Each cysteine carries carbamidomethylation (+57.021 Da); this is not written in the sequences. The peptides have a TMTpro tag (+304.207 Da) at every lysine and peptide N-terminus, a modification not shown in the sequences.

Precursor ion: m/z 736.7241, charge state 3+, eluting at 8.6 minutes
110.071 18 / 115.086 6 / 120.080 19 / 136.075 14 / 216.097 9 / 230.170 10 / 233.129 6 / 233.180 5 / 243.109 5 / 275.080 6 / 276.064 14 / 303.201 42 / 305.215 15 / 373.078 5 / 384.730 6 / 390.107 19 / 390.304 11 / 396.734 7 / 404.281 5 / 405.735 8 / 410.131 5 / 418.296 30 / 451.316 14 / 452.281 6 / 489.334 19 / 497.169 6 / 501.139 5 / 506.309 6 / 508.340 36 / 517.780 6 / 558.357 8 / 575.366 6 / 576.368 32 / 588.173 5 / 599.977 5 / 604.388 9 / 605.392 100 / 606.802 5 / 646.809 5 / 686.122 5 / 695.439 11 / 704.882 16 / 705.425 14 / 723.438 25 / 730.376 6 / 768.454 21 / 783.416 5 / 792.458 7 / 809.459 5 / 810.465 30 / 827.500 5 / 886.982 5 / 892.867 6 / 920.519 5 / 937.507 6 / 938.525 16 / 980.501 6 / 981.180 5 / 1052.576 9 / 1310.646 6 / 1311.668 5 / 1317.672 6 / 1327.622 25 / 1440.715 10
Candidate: IASFSQNCDIYPGK
Estimated confidence: very high
Mods: only the fixed ones
Theoretical neutral mass: 2207.1542 Da
Mass error: -1.7 ppm
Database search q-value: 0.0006
Protein's organism: Homo sapiens
Observed mass: 2207.150 Da
Residues whose order the peaks leave open: C8-D9
What each peak is:
451.316: y1
508.340: y2
605.392: y3
303.201: y3++
768.454: y4
384.730: y4++
418.296: b1
489.334: b2
576.368: b3
723.438: b4
810.465: b5
938.525: b6
1052.576: b7
1327.622: b9
1440.715: b10
558.357: b3-H2O
705.425: b4-H2O
792.458: b5-H2O
920.519: b6-H2O
390.304: a1
695.439: a4
216.097: int. SQ
243.109: int. QN
275.080: int. NC
276.064: int. CD
390.107: int. NCD
120.080: immonium F
136.075: immonium Y
305.215: cleaved tag

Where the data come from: Sample species: Homo sapiens. Recorded for this sample: run type: fraction series; material: spinal cord tissue; extract: high-pH reversed-phase peptide fraction; fraction: 06. enzyme=trypsin. Instrument: Orbitrap Astral (fragmentation by HCD).